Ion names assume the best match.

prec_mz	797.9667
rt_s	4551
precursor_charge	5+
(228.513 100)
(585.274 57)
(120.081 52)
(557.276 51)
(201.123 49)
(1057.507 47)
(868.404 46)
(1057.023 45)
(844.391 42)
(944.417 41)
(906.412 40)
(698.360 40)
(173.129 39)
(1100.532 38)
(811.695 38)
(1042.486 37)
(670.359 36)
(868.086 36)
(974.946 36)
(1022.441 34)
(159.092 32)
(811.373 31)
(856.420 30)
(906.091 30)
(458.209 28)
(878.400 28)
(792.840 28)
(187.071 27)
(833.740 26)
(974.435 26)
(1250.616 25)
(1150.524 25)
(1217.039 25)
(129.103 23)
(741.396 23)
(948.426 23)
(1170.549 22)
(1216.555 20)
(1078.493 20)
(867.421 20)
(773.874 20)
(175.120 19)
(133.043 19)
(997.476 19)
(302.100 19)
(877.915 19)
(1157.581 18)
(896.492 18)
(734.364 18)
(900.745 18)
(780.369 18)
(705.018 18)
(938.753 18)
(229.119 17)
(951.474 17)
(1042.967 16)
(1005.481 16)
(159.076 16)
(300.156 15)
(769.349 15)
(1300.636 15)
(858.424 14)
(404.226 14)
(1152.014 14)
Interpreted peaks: 120.081: imm. F | 133.043: imm. C(cam) | 175.120: y1 | 300.156: LAD internal | 302.100: DAD internal | 404.226: y4 | 458.209: b4 | 557.276: b5 | 585.274: y15+++ | 670.359: b6 | 741.396: b7 | 811.373: y20+++ | 844.391: y21+++ | 856.420: b8 | 868.404: y15-H2O++ | 906.091: y23+++ | 944.417: y24+++ | 974.435: y16++ | 1022.441: y9 | 1042.486: b10 | 1042.967: y17++ | 1078.493: y18++ | 1150.524: y10 | 1152.014: y19++ | 1216.555: y20++
Suggested sequence: SPC[+57.0215]IVLADADLDNAVEFAHH[+57.0215]GVFYHQGQC[+57.0215]C[+57.0215]IAASR (30%); or SPC[+57.0215]IVLADADLDNAVEFAHHGVFYH[+57.0215]QGQC[+57.0215]C[+57.0215]IAASR (30%); or SPC[+57.0215]IVLADADLDNAVEFAH[+57.0215]HGVFYHQGQC[+57.0215]C[+57.0215]IAASR (5%)
These differ only in where the modification sits.
Measured neutral mass: 3984.797 Da

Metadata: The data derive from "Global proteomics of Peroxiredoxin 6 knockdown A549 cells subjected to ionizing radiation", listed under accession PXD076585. The specimen is from Homo sapiens. The study asks which proteome changes make Peroxiredoxin 6 (PRDX6) knockdown A549 lung cancer cells more sensitive to ionizing-radiation-induced cell death. Cells were given PRDX6 knockdown, 4 Gy ionizing radiation, or both, and profiled by global proteomics. Peptides were produced with trypsin as the protease. The instrument was Orbitrap Exploris 480, and the fragmentation method was HCD.